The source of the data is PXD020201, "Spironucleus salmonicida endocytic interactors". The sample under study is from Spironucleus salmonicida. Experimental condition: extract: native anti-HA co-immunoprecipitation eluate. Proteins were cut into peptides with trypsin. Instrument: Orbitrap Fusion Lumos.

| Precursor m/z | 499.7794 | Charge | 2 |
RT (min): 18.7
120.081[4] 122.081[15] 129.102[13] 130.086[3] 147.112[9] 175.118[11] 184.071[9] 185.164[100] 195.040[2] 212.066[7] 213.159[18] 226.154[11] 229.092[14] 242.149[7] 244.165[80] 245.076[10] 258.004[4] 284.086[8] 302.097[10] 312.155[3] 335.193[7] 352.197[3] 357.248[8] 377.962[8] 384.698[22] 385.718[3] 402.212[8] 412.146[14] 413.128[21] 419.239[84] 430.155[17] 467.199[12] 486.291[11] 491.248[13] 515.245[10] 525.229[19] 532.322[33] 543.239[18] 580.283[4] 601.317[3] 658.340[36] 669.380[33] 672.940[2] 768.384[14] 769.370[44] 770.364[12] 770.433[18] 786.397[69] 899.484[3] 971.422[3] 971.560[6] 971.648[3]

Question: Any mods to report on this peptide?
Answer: No, nothing to report.

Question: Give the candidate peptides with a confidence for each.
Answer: VIQGDEIPK
How sure: confident, 99%
Other possibilities: n/a

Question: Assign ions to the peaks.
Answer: {"y(1)": 147.112, "y(2)": 244.165, "y(3)": 357.248, "y(4)": 486.291, "y(5)": 601.317, "y(6)": 658.340, "y(7)": 786.397, "y(8)": 899.484, "b(2)": 213.159, "y(1)-H2O": 129.102, "y(1)-NH3": 130.086, "y(2)-H2O": 226.154, "y(7)-H2O": 768.384, "y(7)-NH3": 769.370, "y(7)-H2O^2+": 384.698, "a(2)": 185.164, "int(IQ)": 242.149, "int(DE)": 245.076, "int(GDE-H2O)": 284.086, "int(GDE)": 302.097, "int(QGDE)": 430.155}
Probably mixed in: NNTHIPFR, charge 2, m/z 499.76; its peaks: y(1) 175.118, b(2) 229.092, y(3) 419.239, b(4) 467.199, y(4) 532.322, b(5) 580.283, y(5) 669.380, y(6) 770.433